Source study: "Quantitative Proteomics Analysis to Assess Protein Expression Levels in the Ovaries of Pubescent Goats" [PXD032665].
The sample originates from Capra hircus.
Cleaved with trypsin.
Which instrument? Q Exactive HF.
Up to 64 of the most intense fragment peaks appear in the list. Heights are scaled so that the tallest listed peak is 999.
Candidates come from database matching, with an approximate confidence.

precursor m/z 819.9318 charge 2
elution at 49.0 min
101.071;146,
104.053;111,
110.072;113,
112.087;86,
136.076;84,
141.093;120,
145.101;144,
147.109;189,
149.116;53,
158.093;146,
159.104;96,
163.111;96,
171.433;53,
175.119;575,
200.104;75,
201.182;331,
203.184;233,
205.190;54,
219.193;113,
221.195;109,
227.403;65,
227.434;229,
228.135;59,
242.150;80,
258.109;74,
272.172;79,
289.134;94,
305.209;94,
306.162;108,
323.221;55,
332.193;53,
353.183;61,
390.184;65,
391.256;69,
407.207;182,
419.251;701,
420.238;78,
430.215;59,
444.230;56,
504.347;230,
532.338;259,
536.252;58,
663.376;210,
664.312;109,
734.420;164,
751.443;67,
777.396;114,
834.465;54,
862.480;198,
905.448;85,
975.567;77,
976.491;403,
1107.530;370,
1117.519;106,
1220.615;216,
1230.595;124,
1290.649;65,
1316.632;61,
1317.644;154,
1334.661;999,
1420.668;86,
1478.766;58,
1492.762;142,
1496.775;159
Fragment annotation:
101.071: imm(Q)
104.053: imm(M)
112.087: imm(R-NH3)
158.093: y(1)-NH3
175.119: y(1)
200.104: internal AQ
242.150: internal QL
258.109: internal QE
289.134: y(2)-NH3
306.162: y(2)
390.184: y(3)-NH3
391.256: a(1)
407.207: y(3)
419.251: b(1)
444.230: y(7)-H2O 2+
504.347: a(2)
532.338: b(2)
536.252: y(4)
663.376: b(3)
664.312: y(5)
734.420: b(4)
777.396: y(6)
862.480: b(5)
905.448: y(7)
975.567: b(6)
976.491: y(8)
1107.530: y(9)
1220.615: y(10)
Potential peptides:
1. [iTRAQ8plex]-NLMAQLQETMR - 0.99
Formula: C61[13C]7H119N20[15N]O21S2 | Theoretical neutral mass: 1637.8536 Da | Precursor mass error: -2.8 ppm | Intensity explained: 52% | Backbone bonds with an ion: 10 of 10 | Order taken from the database: none